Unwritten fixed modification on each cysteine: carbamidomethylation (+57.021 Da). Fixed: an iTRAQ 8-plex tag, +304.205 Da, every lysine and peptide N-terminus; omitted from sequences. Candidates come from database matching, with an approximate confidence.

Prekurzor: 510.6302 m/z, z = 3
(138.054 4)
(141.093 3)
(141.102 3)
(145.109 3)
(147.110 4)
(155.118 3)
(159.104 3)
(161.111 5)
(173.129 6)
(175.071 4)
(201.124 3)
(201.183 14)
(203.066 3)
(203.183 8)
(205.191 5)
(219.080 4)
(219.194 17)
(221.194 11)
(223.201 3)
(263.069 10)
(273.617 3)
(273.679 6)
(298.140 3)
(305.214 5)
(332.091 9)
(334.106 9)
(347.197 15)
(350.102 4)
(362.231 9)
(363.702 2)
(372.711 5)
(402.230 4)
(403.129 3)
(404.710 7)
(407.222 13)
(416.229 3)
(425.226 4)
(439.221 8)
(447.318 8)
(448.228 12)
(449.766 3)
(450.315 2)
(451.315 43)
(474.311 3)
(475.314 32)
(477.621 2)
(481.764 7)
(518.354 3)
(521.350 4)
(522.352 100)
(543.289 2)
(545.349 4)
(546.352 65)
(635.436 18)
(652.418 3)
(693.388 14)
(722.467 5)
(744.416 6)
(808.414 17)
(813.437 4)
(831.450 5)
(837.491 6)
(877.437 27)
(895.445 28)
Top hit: GLAM[+15.9949]DSIAK
How sure: 99%
Modified residues: oxidation on M4 | Chemical formula: C52[13C]14H116N16[15N]2O20S | Calculated mass: 1528.8744 Da | Precursor mass error: -3.7 ppm | Matched intensity: 68%
Annotated peaks: {"internal SI-CO": 173.129, "internal DS-CO": 175.071, "internal SI": 201.124, "internal DS": 203.066, "internal AM[+15.9949]": 219.080, "internal M[+15.9949]D": 263.069, "whole tag": 305.214, "internal M[+15.9949]DS-H2O": 332.091, "internal AM[+15.9949]D": 334.106, "internal M[+15.9949]DS": 350.102, "b(1)": 362.231, "a(2)": 447.318, "y(1)": 451.315, "b(2)": 475.314, "a(3)": 518.354, "y(2)": 522.352, "b(3)": 546.352, "y(3)": 635.436, "b(4)": 693.388, "y(4)": 722.467, "b(5)-CH4SO": 744.416, "b(5)": 808.414, "b(6)-CH4SO": 831.450, "y(5)": 837.491, "b(6)-H2O": 877.437, "b(6)": 895.445}

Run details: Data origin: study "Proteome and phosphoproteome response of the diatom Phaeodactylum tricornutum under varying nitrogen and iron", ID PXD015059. Sample from Phaeodactylum tricornutum. The sample: material: cells; fraction: fraction 2. Acquisition instrument: LTQ Orbitrap Velos.